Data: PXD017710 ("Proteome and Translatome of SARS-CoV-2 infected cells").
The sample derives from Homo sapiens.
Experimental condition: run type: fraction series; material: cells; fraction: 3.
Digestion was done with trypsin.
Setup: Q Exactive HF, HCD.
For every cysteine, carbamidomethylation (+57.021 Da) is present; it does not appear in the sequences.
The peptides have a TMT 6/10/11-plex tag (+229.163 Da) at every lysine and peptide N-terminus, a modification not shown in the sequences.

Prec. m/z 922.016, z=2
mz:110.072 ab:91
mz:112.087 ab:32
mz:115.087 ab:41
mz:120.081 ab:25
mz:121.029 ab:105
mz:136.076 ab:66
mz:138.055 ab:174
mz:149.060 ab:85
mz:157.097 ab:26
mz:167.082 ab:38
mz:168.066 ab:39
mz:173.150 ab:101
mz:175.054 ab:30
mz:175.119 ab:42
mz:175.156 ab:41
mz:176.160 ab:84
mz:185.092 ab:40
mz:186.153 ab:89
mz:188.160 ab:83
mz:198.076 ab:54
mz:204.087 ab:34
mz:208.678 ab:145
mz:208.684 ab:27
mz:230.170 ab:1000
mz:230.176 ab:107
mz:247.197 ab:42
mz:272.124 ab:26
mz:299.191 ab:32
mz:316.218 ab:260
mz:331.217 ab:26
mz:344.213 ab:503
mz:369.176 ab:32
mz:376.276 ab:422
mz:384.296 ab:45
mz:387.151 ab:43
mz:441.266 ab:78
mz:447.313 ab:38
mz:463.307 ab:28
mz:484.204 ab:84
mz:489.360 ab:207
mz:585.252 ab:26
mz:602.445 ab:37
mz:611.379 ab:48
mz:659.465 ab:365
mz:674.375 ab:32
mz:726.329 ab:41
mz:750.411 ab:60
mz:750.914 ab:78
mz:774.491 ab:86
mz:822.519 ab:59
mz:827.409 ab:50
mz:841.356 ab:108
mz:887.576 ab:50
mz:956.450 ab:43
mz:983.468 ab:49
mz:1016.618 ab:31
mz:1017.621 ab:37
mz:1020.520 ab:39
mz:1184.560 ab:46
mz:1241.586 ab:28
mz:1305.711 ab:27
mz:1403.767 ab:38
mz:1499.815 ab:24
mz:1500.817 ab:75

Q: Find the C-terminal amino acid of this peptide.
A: K = lysine.

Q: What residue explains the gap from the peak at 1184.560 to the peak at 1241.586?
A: gap=57.026; residue=glycine (G); residue mass=57.021

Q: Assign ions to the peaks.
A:
376.276  y1
489.360  y2
602.445  y3
659.465  y4
774.491  y5
887.576  y6
1016.618  y7
1305.711  y10
1499.815  y12
750.411  y12^2
344.213  b1
441.266  b2
827.409  b6
956.450  b7
1184.560  b9
1241.586  b10
316.218  a1
272.124  internal-PSS
369.176  internal-PPSS
387.151  internal-PSSD
484.204  internal-PPSSD
230.170  cleaved tag
750.914  y12^2 isotope
1017.621  y7 isotope

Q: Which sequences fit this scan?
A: NPPSSDELDGIIK (prob. 0.99)

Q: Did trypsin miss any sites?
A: No, none.

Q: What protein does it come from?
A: Conserved oligomeric Golgi complex subunit 5 (COG5, Q9UP83), residues 507 to 519.